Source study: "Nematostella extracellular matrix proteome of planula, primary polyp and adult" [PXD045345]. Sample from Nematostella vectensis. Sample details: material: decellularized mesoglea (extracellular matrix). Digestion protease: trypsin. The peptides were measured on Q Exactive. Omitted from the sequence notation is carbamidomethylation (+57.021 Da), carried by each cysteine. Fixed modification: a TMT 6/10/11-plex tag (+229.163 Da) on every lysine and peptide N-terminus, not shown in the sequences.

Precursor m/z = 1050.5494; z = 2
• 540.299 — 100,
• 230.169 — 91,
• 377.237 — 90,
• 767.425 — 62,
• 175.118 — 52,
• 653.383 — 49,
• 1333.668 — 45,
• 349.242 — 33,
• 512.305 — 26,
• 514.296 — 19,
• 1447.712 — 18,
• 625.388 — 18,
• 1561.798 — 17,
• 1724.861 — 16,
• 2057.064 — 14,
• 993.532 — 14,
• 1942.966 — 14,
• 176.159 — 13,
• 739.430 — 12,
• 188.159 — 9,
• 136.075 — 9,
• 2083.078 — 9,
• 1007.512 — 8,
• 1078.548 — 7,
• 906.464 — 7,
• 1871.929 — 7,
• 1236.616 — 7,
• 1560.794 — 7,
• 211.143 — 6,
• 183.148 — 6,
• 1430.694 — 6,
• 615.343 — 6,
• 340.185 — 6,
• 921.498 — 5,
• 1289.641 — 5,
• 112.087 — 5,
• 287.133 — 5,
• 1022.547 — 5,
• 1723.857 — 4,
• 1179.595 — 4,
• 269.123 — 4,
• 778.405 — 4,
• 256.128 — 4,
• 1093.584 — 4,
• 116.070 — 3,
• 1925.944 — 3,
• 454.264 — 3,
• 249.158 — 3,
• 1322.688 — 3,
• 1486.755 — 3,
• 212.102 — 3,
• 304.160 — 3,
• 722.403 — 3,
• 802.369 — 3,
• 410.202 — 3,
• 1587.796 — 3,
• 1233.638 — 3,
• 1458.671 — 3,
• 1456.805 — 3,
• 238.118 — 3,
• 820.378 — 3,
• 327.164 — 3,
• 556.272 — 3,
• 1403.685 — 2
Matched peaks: [(175.118, "y1 +R"), (304.160, "y2 +E"), (514.296, "y4 +PL"), (615.343, "y5 +T"), (778.405, "y6 +Y"), (906.464, "y8 +GA"), (1007.512, "y9 +T"), (1078.548, "y10 +A"), (1179.595, "y11 +T"), (1236.616, "y12 +G"), (1333.668, "y13 +P"), (1447.712, "y14 +N"), (1560.794, "y15 +I"), (1723.857, "y16 +Y"), (377.237, "b1 +F"), (540.299, "b2 +Y"), (653.383, "b3 +I"), (767.425, "b4 +N"), (921.498, "b6 +PG"), (1022.547, "b7 +T"), (1093.584, "b8 +A"), (1322.688, "b11 +TGA"), (287.133, "y2-NH3"), (1430.694, "y14-NH3"), (1233.638, "b10-H2O"), (349.242, "a1"), (512.305, "a2"), (625.388, "a3"), (739.430, "a4"), (183.148, "internal PL-CO"), (211.143, "internal PL"), (212.102, "internal NP"), (238.118, "internal PGT-H2O"), (256.128, "internal PGT"), (269.123, "internal NPG"), (327.164, "internal PGTA"), (340.185, "internal PLE"), (112.087, "imm. R-NH3"), (136.075, "imm. Y"), (230.169, "intact tag")]
Peptide: FYINPGTATGAYTPLER
ID confidence: very strong, 99%
Precursor mass error: -2.3 ppm
Intensity explained: 82%
Bond coverage: 14 of 16
Protein: Vacuolar protein sorting-associated protein 29 (NEMVEDRAFT_v1g182326, A7RV73)
Residues: 128-144
Protein's organism: Nematostella vectensis